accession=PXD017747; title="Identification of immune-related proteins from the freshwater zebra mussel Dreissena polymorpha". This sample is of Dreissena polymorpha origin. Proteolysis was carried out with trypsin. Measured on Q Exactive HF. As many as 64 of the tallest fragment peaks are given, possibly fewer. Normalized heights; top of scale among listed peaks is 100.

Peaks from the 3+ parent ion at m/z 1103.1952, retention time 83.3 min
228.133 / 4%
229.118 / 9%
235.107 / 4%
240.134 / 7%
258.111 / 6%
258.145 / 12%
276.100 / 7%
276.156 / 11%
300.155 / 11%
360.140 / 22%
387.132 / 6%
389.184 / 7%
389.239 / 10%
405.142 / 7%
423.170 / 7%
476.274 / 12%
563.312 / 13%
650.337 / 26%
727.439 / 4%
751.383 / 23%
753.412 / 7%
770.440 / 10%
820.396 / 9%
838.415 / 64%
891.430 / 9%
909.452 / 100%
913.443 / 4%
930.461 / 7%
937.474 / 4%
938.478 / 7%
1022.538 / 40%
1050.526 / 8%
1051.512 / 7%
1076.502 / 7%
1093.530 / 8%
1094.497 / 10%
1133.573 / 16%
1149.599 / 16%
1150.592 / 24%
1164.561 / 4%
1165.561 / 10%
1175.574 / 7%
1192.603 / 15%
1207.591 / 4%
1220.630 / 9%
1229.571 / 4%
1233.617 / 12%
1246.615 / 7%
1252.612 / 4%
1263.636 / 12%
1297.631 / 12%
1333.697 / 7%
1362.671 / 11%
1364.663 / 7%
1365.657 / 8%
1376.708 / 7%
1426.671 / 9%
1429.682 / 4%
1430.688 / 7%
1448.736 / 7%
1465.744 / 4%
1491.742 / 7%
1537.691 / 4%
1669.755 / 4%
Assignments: 276.16 y2+, 389.24 y3+, 476.27 y4+, 650.34 y6+, 751.38 y7+, 838.42 y8+, 909.45 y9+, 1022.54 y10+, 1150.59 y11+, 1297.63 y12+, 1426.67 y13+, 1669.76 y15+, 229.12 b2+, 770.44 b6+, 930.46 b7+, 1093.53 b8+, 1192.60 b9+, 1263.64 b10+, 1376.71 b11+, 1491.74 b12+, 258.15 y2-H2O+, 820.40 y8-H2O+, 891.43 y9-H2O+, 1133.57 y11-NH3+, 1362.67 y13-CH4SO+, 1537.69 y14-NH3+, 753.41 b6-NH3+, 913.44 b7-NH3+, 1076.50 b8-NH3+, 1175.57 b9-NH3+, 1246.62 b10-NH3+, 276.10 internal M(ox)Q, 300.16 internal ALD, 387.13 internal QEM(ox)-H2O, 389.18 internal M(ox)QI, 405.14 internal QEM(ox), 423.17 internal C(cam)YV
Rank 1: DIK(carb)EKLC(cam)YVALDFDQEM(ox)QIASTSSSLEK - low; alternatively DIKEK(carb)LC(cam)YVALDFDQEM(ox)QIASTSSSLEK - low
Positional isomers that this scan does not fully resolve.
Protein's organism: Dreissena polymorpha
Precursor neutral mass: 3306.564 Da